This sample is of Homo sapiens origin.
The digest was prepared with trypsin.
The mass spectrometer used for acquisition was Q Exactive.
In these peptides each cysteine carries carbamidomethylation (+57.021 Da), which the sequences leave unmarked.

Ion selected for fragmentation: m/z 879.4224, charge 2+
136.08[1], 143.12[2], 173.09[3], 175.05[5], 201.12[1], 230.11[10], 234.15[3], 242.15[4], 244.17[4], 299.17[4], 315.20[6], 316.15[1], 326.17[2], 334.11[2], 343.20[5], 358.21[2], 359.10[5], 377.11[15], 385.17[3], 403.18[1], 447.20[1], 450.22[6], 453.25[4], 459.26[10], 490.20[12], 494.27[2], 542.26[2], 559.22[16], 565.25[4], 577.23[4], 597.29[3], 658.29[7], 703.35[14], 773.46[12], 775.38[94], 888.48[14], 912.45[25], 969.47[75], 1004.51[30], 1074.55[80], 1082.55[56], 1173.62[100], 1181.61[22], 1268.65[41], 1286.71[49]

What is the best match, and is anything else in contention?
[Carbamyl]-MSDLSVIGHPIDSESK (highly likely, 85%)

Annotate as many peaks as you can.
- y(7), 775.38
- y(9), 969.47
- y(10), 1082.55
- y(12), 1268.65
- y(8), 912.45
- y(11), 1181.61
- b(5)-H2O, 559.22
- b(3), 377.11
- b(4), 490.20
- b(6)-H2O, 658.29
- y(4), 450.22
- b(3)-H2O, 359.10
- b(1), 175.05
- b(5), 577.23
- y(5), 565.25
- y(2), 234.15
- int PID, 326.17
- int SDL, 316.15
- int SDLS, 403.18
- int LS, 201.12

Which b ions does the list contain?
b1, b3, b4 and b5.

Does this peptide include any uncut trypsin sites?
No missed sites.